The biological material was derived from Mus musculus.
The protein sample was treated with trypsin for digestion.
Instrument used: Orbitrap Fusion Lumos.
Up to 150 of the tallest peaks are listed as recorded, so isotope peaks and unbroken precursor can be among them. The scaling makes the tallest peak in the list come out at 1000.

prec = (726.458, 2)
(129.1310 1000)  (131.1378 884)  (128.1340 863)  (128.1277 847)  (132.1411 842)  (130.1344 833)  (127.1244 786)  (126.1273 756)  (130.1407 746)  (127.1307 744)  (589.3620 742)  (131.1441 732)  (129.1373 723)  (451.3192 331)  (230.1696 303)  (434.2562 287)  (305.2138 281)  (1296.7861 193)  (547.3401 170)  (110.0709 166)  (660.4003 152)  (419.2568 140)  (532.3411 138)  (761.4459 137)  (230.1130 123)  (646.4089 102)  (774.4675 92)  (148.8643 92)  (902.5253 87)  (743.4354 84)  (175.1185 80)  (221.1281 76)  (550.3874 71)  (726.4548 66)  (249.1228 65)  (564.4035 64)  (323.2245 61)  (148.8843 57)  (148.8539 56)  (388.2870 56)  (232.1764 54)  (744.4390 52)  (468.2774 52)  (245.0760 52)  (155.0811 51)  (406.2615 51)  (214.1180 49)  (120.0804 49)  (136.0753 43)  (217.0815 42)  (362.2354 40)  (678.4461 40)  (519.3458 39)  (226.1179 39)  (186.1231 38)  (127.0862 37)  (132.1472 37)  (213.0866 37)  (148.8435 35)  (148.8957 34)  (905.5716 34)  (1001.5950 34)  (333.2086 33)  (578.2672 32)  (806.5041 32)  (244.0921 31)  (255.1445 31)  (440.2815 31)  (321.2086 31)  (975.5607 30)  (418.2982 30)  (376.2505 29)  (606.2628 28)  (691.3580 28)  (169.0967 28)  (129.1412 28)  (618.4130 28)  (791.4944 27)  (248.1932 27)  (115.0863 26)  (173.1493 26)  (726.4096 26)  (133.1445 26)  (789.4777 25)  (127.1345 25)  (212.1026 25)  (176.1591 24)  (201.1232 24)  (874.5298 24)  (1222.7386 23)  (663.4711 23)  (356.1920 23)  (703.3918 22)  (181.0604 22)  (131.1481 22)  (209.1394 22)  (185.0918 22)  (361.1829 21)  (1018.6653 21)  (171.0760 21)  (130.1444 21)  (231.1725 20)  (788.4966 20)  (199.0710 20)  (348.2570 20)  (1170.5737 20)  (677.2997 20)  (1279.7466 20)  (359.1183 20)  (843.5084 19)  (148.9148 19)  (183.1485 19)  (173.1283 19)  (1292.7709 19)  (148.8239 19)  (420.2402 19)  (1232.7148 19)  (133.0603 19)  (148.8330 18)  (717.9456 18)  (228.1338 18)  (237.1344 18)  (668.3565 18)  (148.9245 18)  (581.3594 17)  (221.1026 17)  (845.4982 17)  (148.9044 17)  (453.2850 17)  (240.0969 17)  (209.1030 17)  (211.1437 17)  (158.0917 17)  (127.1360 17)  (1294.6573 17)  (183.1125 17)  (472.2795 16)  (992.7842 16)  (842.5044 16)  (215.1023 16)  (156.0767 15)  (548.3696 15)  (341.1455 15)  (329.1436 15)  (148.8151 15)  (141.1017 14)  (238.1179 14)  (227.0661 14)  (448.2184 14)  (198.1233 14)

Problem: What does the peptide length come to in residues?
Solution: 7 residues in total.

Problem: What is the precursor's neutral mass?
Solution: 1450.901 Da, from (m/z − 1.00728) × 2.

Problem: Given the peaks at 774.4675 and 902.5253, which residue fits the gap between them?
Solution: A gap of 128.0578 fits glutamine (Q), residue mass 128.0586.

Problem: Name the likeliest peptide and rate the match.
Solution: [TMTpro]-EIVQQVK[TMTpro]
Reliability: very strong

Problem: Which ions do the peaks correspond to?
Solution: 451.3192 is y1+ +K[TMTpro]; 550.3874 is y2+ +V; 678.4461 is y3+ +Q; 806.5041 is y4+ +Q; 905.5716 is y5+ +V; 453.2850 is y5++; 1018.6653 is y6+ +I; 434.2562 is b1+ +[TMTpro]-E; 547.3401 is b2+ +I; 646.4089 is b3+ +V; 774.4675 is b4+ +Q; 902.5253 is b5+ +Q; 1001.5950 is b6+ +V; 788.4966 is y4-H2O+; 789.4777 is y4-NH3+; 406.2615 is a1+; 519.3458 is a2+; 618.4130 is a3+; 874.5298 is a5+; 717.9456 is parent-NH3++; 726.4548 is parent++; 356.1920 is internal VQQ; 305.2138 is tag ion; 126.1273 is reporter ion; 127.1244 is reporter ion; 127.1307 is reporter ion; 127.1345 is reporter ion; 127.1360 is reporter ion; 128.1277 is reporter ion; 128.1340 is reporter ion; 129.1310 is reporter ion; 129.1373 is reporter ion; 129.1412 is reporter ion; 130.1344 is reporter ion; 130.1407 is reporter ion; 130.1444 is reporter ion; 131.1378 is reporter ion; 131.1441 is reporter ion; 131.1481 is reporter ion; 132.1411 is reporter ion; 132.1472 is reporter ion; 133.1445 is reporter ion

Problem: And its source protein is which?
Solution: Insulin-like growth factor 2 mRNA-binding protein 2 (Igf2bp2, Q5SF07), residues 570 to 576.

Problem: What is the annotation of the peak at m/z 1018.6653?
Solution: m/z 1018.6653 is due to y6+, that is, the last 6 residues (IVQQVK), charge 1+.